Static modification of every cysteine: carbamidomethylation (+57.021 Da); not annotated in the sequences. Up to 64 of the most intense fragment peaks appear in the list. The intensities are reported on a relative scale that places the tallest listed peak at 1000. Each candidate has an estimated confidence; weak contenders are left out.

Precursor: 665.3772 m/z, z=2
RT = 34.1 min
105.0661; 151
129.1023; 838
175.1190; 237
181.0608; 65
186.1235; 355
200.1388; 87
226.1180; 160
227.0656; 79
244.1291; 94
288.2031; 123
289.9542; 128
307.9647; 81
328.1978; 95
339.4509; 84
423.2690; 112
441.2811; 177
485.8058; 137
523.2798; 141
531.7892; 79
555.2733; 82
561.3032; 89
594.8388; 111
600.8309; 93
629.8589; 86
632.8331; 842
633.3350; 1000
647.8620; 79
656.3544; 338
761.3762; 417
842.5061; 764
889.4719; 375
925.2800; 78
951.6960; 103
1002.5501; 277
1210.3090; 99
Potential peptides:
  AAGKLKAEGSEIR (0.99)
Mods: none
Chemical formula: C56H100N18O19
Precursor error: -1.0 ppm
Bonds covered: 7 of 12
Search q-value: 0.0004
Observed mass: 1328.740 Da
Order not shown by the fragments: A2-K4, A7-E8, G9-E11
Peak annotations:
175.1190: y1
288.2031: y2
328.1978: b4
423.2690: b5-H2O
441.2811: b5
561.3032: y5
629.8589: y12^2
761.3762: y7
889.4719: y8
1002.5501: y9

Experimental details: Species in the dataset: Homo sapiens and Mus musculus. Proteolysis: trypsin. Tandem mass spectra were obtained on Q Exactive.